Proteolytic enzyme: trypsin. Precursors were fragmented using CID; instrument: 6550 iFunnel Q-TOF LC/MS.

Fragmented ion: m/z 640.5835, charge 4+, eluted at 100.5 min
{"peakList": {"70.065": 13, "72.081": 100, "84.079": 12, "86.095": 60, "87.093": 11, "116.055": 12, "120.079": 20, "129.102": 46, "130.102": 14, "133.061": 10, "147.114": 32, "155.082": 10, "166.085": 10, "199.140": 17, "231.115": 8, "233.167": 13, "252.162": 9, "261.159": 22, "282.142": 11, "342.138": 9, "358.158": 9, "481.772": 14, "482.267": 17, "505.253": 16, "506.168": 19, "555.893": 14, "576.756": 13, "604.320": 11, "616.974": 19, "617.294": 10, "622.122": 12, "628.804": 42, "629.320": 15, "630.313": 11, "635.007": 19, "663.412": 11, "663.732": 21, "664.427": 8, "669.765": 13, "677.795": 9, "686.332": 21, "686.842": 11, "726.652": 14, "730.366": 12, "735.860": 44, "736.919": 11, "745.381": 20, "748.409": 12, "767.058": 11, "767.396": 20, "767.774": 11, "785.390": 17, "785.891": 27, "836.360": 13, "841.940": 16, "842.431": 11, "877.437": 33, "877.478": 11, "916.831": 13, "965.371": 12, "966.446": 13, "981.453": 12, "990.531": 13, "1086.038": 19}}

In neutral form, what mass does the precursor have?
The m/z less the proton mass (1.00728), all multiplied by 4, is 2558.305 Da.

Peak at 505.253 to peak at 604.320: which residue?
Between the peaks lies a gap of 99.067, matching valine (V), for which the residue mass is 99.068.

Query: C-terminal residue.
Residue: lysine (K).

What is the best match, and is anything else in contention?
LFKPFDELVVDFKDFDVAASEK 99%

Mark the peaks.
70.065 -> imm. P, 72.081 -> imm. V, 84.079 -> imm. K-NH3, 86.095 -> imm. L/I, 120.079 -> imm. F, 129.102 -> y1-H2O, 147.114 -> y1, 233.167 -> a2, 261.159 -> b2, 505.253 -> y5, 604.320 -> y6, 628.804 -> y11²⁺, 686.332 -> y12²⁺, 735.860 -> y13²⁺, 748.409 -> b6, 767.058 -> y20³⁺, 767.396 -> y20³⁺ M+1, 785.390 -> y14²⁺, 785.891 -> y14²⁺ M+1, 841.940 -> y15²⁺, 877.437 -> b7, 981.453 -> y9, 990.531 -> b8, 1086.038 -> y19²⁺

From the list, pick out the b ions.
b2, b6, b7 and b8.

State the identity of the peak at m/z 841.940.
At m/z 841.940: y15²⁺, corresponding to the last 15 residues (LVVDFKDFDVAASEK), charge 2+.

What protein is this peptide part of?
Protein disulfide-isomerase (L484_013361, W9R743, Morus notabilis), residues 214 to 235.

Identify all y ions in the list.
y1, y5, y6, y9, y11, y12, y13, y14, y15, y19 and y20.